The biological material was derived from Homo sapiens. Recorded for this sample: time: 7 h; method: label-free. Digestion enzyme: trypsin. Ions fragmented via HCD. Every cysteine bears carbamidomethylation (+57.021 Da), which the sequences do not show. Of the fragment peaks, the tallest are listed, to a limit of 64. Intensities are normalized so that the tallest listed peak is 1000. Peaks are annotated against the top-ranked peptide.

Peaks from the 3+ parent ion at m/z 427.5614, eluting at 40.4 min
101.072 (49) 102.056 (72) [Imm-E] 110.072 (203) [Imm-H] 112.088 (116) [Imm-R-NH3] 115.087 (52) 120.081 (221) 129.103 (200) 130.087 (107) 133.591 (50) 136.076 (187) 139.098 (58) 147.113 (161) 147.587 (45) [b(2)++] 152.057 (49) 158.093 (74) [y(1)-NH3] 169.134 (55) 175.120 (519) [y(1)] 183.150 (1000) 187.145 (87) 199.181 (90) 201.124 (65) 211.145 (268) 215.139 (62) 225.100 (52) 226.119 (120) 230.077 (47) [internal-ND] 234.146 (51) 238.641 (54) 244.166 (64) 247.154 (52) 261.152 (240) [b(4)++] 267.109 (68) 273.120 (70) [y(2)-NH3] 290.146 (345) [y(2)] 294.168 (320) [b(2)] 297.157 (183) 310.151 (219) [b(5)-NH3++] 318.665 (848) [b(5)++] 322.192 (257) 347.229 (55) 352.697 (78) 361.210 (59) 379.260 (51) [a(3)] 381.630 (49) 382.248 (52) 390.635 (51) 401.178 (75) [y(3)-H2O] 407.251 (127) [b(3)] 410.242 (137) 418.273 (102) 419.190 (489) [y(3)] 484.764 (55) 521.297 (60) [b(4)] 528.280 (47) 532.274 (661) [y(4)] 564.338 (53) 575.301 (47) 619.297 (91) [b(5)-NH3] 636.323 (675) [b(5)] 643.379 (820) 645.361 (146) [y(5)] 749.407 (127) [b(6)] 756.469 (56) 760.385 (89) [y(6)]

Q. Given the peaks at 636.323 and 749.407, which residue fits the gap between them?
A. The step is 113.084; leucine or isoleucine (L/I) has residue mass 113.084 and matches it.

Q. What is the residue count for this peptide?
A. A total of 10 residues.

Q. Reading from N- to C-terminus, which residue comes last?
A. R = arginine.

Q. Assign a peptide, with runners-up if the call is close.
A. RHLNDLLEDR (confidence 99%)